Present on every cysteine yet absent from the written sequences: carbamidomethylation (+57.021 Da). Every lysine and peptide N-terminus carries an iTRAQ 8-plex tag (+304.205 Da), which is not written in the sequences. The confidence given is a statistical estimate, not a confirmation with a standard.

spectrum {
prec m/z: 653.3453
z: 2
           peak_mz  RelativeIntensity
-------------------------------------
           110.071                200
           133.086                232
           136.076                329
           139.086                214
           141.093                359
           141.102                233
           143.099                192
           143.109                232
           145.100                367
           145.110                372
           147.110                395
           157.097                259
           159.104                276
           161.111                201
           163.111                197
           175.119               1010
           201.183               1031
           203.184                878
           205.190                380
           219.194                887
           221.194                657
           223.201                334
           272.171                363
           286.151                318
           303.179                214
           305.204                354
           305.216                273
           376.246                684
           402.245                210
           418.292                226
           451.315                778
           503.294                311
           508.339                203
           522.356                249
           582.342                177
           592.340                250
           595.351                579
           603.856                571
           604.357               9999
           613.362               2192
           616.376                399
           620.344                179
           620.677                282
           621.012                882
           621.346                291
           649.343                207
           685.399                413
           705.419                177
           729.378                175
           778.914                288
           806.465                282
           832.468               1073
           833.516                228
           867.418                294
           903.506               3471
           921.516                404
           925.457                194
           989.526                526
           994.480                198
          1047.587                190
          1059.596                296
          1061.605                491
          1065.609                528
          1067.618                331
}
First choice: AFS[+79.9663]LTVQR
Assignment confidence: near certain, 99%
Mods: phosphorylation on S3
Formula: C48[13C]7H93N15[15N]O18P
Calculated monoisotopic mass: 1304.6797 Da
Precursor mass error: -2.8 ppm
Peak identities: 175.119 y1, 303.179 y2, 402.245 y3, 503.294 y4, 616.376 y5, 376.246 b1, 286.151 y2-NH3, 685.399 y6-H3PO4, 832.468 y7-H3PO4, 592.340 b3-H3PO4, 705.419 b4-H3PO4, 806.465 b5-H3PO4, 604.357 parent-H3PO4++, 305.216 tag ion

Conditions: Source organism: Phaeodactylum tricornutum. Conditions of this sample: material: cells; fraction: fraction 1. These spectra were measured on LTQ Orbitrap Velos.